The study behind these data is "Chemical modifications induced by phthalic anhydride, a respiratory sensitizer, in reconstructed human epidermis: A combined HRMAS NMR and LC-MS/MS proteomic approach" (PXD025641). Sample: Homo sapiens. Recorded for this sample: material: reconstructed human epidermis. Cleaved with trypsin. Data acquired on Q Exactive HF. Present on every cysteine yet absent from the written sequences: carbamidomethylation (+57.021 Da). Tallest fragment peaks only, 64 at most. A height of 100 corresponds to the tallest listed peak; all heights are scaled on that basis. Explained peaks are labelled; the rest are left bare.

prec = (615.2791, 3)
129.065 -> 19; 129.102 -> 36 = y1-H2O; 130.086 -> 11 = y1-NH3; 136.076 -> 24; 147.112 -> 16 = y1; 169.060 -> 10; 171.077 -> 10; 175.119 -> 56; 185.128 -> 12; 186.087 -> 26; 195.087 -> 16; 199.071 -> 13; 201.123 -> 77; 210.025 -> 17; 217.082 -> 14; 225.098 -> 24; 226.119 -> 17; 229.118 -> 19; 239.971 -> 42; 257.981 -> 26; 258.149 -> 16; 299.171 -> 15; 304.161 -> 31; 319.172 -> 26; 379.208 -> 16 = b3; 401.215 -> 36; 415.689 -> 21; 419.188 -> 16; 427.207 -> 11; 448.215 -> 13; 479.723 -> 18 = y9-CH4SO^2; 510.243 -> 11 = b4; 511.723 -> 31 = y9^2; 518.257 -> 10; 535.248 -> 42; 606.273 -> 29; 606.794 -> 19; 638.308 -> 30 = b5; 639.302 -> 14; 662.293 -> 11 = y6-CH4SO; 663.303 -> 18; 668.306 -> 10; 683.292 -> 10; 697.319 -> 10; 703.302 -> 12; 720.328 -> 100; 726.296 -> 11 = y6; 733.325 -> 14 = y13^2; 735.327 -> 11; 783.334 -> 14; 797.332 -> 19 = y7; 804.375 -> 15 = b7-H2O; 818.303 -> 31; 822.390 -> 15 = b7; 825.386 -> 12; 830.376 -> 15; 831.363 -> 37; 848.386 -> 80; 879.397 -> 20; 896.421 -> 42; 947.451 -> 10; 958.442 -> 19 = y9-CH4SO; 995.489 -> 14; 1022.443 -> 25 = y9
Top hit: IQHMQPSPQACNSAM[Oxidation]K
Probability: 90%
PTMs: oxidation on M15
Molecular formula: C74H122N24O25S3
Cleavages seen: 7 of 15
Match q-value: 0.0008
Organism: Homo sapiens
Observed mass: 1842.815 Da